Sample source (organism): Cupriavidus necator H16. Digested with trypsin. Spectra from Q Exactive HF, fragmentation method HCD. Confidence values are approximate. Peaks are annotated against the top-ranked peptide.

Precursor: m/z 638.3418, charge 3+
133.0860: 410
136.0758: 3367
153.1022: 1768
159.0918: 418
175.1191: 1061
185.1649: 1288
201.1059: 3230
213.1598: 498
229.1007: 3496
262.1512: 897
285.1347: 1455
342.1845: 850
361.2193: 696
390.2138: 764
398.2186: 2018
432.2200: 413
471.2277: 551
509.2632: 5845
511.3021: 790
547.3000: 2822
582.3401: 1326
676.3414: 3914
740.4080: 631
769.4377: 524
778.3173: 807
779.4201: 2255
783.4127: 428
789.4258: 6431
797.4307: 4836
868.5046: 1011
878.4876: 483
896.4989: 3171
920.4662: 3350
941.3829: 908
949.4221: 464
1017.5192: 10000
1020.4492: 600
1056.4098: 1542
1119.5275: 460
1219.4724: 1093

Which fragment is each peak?
159.0918 immonium W; 175.1191 y(1); 201.1059 internal PM-CO; 229.1007 internal PM; 262.1512 y(2); 285.1347 b(2); 342.1845 internal PMI; 361.2193 y(3); 390.2138 b(8)-H2O 2+; 398.2186 b(3); 471.2277 internal PMIE; 509.2632 y(8) 2+; 511.3021 b(4); 547.3000 y(4); 582.3401 b(5); 676.3414 y(5); 740.4080 b(7); 769.4377 a(8); 779.4201 b(8)-H2O; 789.4258 y(6); 797.4307 b(8); 868.5046 a(9); 878.4876 b(9)-H2O; 896.4989 b(9); 920.4662 y(7); 1017.5192 y(8)

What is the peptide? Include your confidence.
  FHLLAGTGVPMIEWVSR - 99%

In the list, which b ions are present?
b2, b3, b4, b5, b7, b8 and b9.

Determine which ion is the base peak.
The ion y(8) gives the peak at m/z 1017.5192; it corresponds to the last 8 residues (PMIEWVSR), charge 1+.

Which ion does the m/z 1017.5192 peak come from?
It is y(8) at m/z 1017.5192: the last 8 residues (PMIEWVSR), charge 1+.